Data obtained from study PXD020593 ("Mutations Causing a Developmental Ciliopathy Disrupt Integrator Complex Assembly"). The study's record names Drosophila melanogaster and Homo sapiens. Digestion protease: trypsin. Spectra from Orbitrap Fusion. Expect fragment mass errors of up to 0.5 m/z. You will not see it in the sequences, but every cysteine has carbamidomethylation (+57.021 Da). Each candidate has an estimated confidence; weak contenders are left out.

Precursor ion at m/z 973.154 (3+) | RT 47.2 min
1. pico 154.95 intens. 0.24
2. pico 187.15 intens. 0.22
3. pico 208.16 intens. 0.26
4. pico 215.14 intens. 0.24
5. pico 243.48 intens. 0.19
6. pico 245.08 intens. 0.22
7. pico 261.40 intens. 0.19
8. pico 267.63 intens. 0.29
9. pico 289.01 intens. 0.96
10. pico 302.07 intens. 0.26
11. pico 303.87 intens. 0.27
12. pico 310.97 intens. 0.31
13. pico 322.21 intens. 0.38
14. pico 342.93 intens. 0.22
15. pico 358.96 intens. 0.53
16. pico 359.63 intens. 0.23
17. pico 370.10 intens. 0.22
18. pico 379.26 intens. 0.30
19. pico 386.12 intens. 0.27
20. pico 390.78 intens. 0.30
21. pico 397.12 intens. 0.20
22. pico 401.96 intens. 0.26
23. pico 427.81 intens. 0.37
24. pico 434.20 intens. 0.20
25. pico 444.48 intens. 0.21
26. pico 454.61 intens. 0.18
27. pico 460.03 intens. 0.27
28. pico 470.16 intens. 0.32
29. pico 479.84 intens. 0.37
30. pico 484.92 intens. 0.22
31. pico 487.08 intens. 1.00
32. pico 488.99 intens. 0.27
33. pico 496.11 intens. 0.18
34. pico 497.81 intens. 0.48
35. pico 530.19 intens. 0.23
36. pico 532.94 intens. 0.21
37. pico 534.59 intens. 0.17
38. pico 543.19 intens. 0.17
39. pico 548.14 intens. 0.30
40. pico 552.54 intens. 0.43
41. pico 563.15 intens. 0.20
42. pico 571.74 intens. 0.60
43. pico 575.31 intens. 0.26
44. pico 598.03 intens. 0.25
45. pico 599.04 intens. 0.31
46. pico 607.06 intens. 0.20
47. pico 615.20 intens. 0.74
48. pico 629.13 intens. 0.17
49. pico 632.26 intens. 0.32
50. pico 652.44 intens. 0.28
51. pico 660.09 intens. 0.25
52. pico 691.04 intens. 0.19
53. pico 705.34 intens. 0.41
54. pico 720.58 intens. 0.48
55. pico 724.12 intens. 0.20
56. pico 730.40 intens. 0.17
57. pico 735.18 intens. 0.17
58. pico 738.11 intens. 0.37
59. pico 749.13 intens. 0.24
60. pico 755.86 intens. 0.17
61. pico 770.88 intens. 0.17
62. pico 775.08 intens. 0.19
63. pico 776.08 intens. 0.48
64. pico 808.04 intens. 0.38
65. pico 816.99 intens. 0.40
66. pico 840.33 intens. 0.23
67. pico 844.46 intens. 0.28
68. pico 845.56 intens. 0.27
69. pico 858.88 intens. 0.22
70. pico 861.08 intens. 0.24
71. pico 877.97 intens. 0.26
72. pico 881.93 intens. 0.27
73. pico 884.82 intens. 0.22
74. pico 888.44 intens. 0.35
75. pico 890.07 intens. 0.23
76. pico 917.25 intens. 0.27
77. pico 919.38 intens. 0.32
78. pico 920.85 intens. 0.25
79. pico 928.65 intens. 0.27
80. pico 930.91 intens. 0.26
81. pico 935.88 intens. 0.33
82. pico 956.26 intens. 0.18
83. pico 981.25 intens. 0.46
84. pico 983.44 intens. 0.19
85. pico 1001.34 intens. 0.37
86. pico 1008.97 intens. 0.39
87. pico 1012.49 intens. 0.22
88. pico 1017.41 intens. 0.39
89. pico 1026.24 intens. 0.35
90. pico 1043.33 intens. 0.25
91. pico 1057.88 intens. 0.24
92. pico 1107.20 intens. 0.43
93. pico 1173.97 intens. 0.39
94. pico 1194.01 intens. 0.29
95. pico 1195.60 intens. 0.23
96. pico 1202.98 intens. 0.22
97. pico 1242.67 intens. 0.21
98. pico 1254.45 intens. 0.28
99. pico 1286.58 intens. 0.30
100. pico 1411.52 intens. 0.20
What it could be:
1) ENISSLFQIKAAREADPQTTPCSTPR	0.65
Measured neutral mass: 2916.440 Da
Marked peaks:
y3²⁺: 187.15
b13³⁺: 487.08
b14³⁺: 530.19
y15³⁺: 563.15
y13²⁺ or b13²⁺: 730.40
y8 or b8: 919.38
b17²⁺: 935.88
y21²⁺: 1194.01